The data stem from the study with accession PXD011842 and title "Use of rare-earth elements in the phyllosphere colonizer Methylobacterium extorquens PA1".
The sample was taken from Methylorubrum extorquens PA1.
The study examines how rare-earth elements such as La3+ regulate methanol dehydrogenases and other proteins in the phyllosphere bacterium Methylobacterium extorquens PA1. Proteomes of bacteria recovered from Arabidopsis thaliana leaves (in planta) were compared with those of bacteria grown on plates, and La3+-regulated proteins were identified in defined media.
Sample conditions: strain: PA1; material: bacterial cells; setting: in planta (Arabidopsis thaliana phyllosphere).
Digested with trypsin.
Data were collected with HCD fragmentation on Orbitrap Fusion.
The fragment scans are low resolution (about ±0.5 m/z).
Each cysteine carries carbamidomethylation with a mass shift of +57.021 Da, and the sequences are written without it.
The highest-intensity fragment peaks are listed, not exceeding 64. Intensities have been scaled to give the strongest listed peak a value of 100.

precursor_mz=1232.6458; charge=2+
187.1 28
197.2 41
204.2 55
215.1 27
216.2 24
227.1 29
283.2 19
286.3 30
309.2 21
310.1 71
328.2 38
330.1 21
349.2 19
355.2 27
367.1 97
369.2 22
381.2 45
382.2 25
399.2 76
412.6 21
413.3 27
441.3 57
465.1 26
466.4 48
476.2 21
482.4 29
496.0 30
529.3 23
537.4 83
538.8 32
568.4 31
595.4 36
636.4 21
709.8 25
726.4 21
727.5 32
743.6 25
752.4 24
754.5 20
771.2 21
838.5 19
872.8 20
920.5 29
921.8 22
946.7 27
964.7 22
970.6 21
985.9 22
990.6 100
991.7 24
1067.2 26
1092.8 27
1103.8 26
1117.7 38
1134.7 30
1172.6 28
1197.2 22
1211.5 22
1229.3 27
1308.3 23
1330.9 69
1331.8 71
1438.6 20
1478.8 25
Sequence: ITLIATGGEMFPDQPGTVVAVYGK
Posterior probability: 90%
Molecular formula: C112H178N26O34S
Calculated mass: 2463.2719 Da
Observed mass: 2463.277 Da
Residues whose order the peaks leave open: I1-T2, A5-G8, E9-F11, P12-Q14, P15-V18, G23-K24
Assignments: 204.2 -> y(2); 367.1 -> y(3); 466.4 -> y(4); 537.4 -> y(5); 636.4 -> y(6); 990.6 -> y(10); 1330.9 -> y(13); 215.1 -> b(2); 328.2 -> b(3); 441.3 -> b(4); 727.5 -> b(8); 1134.7 -> b(11); 349.2 -> y(3)-H2O; 197.2 -> b(2)-H2O; 310.1 -> b(3)-H2O; 595.4 -> b(6)-H2O; 838.5 -> b(9)-H2O; 413.3 -> a(4); 187.1 -> a(2) or y(2)-NH3; 991.7 -> y(10) iso1; 1331.8 -> y(13) iso1